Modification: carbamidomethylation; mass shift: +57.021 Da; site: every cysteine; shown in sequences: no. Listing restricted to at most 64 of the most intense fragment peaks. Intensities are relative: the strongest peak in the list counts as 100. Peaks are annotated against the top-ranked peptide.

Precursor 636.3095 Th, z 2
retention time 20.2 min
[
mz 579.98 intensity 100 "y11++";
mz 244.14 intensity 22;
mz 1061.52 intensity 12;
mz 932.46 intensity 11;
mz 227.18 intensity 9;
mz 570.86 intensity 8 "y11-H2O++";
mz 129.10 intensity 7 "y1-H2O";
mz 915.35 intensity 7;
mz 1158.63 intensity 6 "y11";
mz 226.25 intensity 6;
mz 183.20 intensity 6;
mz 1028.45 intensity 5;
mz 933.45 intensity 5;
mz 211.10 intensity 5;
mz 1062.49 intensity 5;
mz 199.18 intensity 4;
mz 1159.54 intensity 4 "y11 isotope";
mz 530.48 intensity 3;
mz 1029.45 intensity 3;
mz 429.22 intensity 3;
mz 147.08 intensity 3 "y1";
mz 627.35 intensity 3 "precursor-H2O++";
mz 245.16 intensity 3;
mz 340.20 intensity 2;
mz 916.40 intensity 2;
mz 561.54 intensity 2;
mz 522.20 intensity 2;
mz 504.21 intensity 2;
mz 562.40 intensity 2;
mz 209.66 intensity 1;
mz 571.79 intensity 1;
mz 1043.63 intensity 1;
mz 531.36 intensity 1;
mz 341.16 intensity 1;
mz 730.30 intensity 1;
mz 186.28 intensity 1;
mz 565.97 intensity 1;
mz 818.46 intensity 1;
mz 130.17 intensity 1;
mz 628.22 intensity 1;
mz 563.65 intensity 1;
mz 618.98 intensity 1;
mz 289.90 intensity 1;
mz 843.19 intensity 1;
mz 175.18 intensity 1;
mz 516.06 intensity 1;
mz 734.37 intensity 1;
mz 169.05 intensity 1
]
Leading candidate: (ac)-AEGETESPGPKK (confidence 0.70); alternatively (ac)-AEGETESPGKPK (confidence 0.25)
The peaks leave doubt about the order of one residue pair.
Precursor neutral mass: 1270.604 Da

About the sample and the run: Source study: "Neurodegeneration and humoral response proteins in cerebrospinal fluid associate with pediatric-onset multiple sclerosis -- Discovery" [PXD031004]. Source species: Homo sapiens. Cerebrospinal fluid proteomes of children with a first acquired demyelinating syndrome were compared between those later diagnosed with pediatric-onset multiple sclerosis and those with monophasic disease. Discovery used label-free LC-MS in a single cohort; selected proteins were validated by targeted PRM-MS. Experimental condition: material: cerebrospinal fluid; time: first demyelinating attack. Proteolysis was carried out with trypsin. Spectra were acquired on Orbitrap Fusion. Low-resolution MS/MS; allow 0.5 m/z on fragment masses.